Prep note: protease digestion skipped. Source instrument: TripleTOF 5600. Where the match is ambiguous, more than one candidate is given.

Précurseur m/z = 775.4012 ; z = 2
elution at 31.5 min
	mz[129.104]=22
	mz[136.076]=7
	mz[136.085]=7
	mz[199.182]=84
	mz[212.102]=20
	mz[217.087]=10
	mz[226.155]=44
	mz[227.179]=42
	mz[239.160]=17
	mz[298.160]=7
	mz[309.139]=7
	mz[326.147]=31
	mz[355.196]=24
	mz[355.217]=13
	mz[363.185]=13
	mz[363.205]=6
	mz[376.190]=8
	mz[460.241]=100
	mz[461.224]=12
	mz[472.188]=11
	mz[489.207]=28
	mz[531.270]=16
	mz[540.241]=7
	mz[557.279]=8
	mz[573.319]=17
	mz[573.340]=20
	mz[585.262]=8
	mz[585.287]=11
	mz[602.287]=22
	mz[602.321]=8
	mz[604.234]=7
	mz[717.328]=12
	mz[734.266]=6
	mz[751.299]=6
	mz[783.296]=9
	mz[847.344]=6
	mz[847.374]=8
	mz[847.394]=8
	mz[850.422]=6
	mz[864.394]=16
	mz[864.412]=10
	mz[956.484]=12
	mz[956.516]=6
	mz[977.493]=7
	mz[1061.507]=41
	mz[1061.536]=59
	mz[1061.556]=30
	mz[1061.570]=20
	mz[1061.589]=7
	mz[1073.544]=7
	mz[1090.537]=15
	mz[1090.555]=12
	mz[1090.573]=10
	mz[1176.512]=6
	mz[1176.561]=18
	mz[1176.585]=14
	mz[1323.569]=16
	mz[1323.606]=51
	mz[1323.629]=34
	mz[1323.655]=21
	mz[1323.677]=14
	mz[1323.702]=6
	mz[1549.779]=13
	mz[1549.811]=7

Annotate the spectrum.
y3 = 363.185, y4 = 460.241, y5 = 573.319, y7 = 850.422, y9 = 1061.536, y9(2+) = 531.270, y10 = 1176.561, y11 = 1323.629, b2 = 227.179, b8 = 977.493, b9 = 1090.555, y2-H2O = 217.087, b9-NH3 = 1073.544, a2 = 199.182, p = 1549.811, PNN internal = 326.147, PKE internal = 355.196, IFD internal = 376.190, PNNY internal = 489.207, Y immonium = 136.076

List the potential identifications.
{"LIFDPNNYLPKES": "99%"}

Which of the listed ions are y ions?
y3, y4, y5, y7, y9, y10 and y11.

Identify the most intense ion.
m/z 460.241 is y4: the last 4 residues (PKES), charge 1+.

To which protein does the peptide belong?
Apolipoprotein B-100 (APOB, P04114), residues 659 to 671.